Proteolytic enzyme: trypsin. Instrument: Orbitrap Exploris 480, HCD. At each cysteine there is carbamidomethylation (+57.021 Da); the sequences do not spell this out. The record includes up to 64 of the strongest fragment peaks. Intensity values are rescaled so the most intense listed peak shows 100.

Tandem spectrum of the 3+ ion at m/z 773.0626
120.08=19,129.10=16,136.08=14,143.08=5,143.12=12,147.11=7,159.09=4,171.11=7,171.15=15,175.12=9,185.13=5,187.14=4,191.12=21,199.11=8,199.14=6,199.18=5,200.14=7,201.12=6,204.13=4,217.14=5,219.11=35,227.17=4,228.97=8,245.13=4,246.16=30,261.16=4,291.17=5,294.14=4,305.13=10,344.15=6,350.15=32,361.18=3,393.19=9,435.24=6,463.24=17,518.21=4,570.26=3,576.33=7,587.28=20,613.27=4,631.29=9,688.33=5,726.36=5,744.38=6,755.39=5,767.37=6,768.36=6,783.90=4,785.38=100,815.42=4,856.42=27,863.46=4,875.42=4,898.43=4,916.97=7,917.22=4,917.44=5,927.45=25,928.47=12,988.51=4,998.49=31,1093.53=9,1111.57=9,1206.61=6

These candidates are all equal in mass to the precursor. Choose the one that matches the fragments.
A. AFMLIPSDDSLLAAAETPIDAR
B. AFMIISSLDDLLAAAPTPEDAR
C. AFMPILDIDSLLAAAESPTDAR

B, AFMIISSLDDLLAAAPTPEDAR.

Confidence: 99%
Peaks accounted for: 785.38 y7, 219.11 b2, 350.15 b3, 998.49 y10, 246.16 y2, 856.42 y8, 927.45 y9, 191.12 a2, 587.28 y5, 120.08 imm. F, 463.24 b4, 1093.53 b10, 393.19 y7(2+), 175.12 y1, 1111.57 y11, 199.11 internal-PT, 171.11 internal-PT-CO, 576.33 b5, 1206.61 b11, 435.24 a4, 201.12 internal-IS, 344.15 internal-LDD, 217.14 internal-MI-CO, 688.33 y6, 199.18 internal-II-CO, 143.08 internal-AA, 185.13 internal-LA, 227.17 internal-II, 245.13 internal-MI, 294.14 y5(2+), 361.18 y3, 570.26 y5-NH3